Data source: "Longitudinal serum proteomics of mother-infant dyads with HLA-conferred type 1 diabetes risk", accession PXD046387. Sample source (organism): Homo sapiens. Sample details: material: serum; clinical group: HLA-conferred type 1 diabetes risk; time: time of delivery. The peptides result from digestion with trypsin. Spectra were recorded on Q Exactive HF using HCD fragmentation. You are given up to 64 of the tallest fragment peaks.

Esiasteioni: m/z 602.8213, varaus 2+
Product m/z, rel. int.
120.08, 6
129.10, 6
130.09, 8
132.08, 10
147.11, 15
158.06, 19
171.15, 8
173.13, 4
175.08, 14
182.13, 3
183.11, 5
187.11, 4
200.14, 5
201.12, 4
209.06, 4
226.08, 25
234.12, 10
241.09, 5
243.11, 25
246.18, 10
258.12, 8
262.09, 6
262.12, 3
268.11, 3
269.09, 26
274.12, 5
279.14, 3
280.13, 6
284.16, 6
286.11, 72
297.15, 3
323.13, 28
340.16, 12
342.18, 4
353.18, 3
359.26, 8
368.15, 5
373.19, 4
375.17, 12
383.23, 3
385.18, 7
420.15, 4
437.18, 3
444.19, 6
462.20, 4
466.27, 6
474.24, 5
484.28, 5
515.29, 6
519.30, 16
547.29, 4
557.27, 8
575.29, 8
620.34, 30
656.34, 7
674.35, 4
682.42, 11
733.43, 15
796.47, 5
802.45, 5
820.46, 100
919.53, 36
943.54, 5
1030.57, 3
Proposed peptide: [+43.0058]-NQVSLTC[+57.0215]LVK
Chance of being right: 80%
Other possibilities: another sequence or form (20%)
Neutral mass: 1203.628 Da
Peak annotations:
m/z 147.11: y1
m/z 246.18: y2
m/z 359.26: y3
m/z 519.30: y4
m/z 620.34: y5
m/z 733.43: y6
m/z 820.46: y7
m/z 919.53: y8
m/z 158.06: b1
m/z 286.11: b2
m/z 385.18: b3
m/z 129.10: y1-H2O
m/z 130.09: y1-NH3
m/z 802.45: y7-H2O
m/z 1030.57: y9-NH3
m/z 515.29: y9-H2O^2
m/z 268.11: b2-H2O
m/z 269.09: b2-NH3
m/z 368.15: b3-NH3
m/z 258.12: a2
m/z 173.13: internal SL-CO
m/z 183.11: internal SL-H2O
m/z 187.11: internal VS
m/z 201.12: internal SL
m/z 262.09: internal TC[+57.0215]
m/z 274.12: internal C[+57.0215]L
m/z 373.19: internal C[+57.0215]LV
m/z 375.17: internal LTC[+57.0215]
m/z 462.20: internal SLTC[+57.0215]
m/z 474.24: internal TC[+57.0215]LV